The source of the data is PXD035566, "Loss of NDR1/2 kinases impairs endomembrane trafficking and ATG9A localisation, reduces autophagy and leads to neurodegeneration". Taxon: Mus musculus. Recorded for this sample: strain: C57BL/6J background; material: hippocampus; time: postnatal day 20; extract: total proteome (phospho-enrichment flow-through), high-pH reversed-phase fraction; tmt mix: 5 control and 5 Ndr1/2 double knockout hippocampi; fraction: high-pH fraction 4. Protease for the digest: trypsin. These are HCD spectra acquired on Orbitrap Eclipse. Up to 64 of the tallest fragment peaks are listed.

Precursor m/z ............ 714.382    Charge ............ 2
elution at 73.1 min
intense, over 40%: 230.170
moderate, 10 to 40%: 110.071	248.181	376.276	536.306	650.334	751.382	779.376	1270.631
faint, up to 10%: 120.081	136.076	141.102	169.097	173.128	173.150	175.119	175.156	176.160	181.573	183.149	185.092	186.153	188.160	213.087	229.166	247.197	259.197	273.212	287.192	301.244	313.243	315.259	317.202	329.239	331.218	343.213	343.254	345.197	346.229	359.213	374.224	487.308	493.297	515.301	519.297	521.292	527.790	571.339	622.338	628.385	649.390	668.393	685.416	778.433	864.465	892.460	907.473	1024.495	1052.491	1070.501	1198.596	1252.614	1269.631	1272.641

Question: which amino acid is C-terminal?
K (lysine).

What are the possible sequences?
[TMT6plex]-GSFEELC[Carbamidomethyl]K[TMT6plex]
Match probability: 99%

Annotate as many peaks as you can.
120.081 = imm. F, 230.170 = tag ion, 259.197 = a1, 287.192 = b1, 346.229 = a2, 374.224 = b2, 376.276 = y1, 493.297 = a3, 521.292 = b3, 536.306 = y2, 622.338 = a4, 649.390 = y3, 650.334 = b4, 751.382 = a5, 778.433 = y4, 779.376 = b5, 864.465 = a6, 892.460 = b6, 907.473 = y5, 1024.495 = a7, 1052.491 = b7

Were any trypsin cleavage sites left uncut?
Missed sites: 0.

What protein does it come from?
Long-chain-fatty-acid--CoA ligase 5 (Acsl5, Q8JZR0), residues 604 to 611.